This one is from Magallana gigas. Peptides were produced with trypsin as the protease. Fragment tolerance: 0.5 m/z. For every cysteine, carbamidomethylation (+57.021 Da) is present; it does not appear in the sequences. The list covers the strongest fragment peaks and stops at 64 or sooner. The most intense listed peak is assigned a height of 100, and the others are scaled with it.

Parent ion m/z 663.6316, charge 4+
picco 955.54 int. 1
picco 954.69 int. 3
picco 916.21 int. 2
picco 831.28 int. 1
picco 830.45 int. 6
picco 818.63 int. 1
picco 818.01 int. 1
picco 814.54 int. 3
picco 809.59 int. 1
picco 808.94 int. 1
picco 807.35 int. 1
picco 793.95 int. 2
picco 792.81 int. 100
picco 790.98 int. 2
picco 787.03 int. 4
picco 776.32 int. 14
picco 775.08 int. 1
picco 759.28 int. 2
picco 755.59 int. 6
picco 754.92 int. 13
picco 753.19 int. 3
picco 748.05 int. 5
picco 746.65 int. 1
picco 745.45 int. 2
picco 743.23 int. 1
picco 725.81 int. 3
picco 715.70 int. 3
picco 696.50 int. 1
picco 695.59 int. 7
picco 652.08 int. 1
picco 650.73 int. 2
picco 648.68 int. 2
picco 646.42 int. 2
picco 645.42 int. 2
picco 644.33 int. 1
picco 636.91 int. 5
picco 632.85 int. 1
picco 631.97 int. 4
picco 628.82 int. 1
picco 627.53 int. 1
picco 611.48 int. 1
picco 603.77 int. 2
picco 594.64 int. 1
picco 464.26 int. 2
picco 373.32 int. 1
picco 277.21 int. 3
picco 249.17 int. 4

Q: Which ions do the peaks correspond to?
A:
  249.17 a2
  277.21 b2
  695.59 y13^2
  753.19 y14^2
  754.92 y21^3
  792.81 y22^3 or b22^3

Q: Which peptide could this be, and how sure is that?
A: YLISNLSDKLDPAVILHSLVALEK, 99%

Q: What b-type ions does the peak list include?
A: b2.